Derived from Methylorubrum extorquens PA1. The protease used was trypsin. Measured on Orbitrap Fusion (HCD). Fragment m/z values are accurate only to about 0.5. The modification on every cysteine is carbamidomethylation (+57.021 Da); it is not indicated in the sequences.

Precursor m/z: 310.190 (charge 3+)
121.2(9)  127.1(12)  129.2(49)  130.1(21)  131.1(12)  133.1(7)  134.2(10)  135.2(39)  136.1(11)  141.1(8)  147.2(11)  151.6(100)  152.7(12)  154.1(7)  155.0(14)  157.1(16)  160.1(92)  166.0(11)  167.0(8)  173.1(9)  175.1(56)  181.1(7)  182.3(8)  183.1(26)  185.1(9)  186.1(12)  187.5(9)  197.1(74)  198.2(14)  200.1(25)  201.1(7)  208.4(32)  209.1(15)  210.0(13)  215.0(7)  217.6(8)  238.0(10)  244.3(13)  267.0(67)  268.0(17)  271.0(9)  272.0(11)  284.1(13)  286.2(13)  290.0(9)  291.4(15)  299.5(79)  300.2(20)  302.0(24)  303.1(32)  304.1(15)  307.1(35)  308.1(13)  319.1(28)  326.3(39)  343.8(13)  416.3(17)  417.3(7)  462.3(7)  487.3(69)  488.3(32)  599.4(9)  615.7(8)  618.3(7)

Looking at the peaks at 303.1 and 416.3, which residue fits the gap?
Difference 113.2, in line with leucine or isoleucine (L/I) (residue mass 113.1).

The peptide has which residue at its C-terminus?
It is arginine (R).

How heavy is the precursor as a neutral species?
Result 927.548 Da; calc: (m/z − 1.00728) × 3.

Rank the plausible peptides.
ELAQAIKR, probability 0.99

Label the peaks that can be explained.
y1-H2O 157.1 | y1 175.1 | a2 215.0 | y4 2+ 244.3 | a3 or y2-NH3 286.2 | y2 303.1 | y6 2+ 343.8 | y3 416.3 | y4 487.3

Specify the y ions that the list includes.
y1, y2, y3, y4 and y6.

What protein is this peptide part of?
Small ribosomal subunit protein bS18 (rpsR, A9W8G3), residues 65 to 72.